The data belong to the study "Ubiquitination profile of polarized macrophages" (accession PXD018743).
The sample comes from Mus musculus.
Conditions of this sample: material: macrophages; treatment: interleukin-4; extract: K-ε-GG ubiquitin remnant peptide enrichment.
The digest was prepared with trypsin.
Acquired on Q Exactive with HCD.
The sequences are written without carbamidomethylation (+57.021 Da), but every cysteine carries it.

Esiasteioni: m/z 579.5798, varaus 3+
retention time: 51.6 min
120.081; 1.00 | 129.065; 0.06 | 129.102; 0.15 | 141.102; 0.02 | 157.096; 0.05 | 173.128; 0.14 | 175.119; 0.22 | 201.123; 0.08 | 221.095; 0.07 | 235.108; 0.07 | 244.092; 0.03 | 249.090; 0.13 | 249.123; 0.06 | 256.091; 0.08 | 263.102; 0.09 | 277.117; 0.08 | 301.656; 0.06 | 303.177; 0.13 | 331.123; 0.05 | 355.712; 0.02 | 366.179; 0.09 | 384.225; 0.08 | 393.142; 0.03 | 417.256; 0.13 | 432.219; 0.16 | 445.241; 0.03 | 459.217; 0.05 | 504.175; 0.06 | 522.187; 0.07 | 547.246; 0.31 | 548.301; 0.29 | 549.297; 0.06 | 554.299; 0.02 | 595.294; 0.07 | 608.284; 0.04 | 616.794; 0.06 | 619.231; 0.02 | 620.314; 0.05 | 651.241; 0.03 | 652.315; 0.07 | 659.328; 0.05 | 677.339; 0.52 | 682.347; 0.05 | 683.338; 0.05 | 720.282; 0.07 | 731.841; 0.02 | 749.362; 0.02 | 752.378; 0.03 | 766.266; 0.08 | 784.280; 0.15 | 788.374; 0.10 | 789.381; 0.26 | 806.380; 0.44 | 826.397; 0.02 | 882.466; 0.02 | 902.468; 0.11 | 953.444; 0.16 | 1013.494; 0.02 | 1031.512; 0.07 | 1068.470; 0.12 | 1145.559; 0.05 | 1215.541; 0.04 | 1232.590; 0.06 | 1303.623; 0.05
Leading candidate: M[+15.9949]TGSEFDFEEMK[+114.0429]R, 99%
Precursor mass error: -0.3 ppm | Intensity explained: 60% | Species: Mus musculus | Observed mass: 1735.718 Da | Order not fixed by the main ion series: M1-T2, G3-S4
Annotated peaks: 175.119 y1; 417.256 y2; 548.301 y3; 677.339 y4; 806.380 y5; 953.444 y6; 1068.470 y7; 1215.541 y8; 608.284 y8++; 249.090 b2; 393.142 b4; 522.187 b5; 784.280 b7; 659.328 y4-H2O; 788.374 y5-H2O; 504.175 b5-H2O; 651.241 b6-H2O; 720.282 b7-CH4SO; 766.266 b7-H2O; 221.095 a2; 235.108 int(FD-CO); 249.123 int(EF-CO); 263.102 int(FD); 277.117 int(EF); 120.081 imm F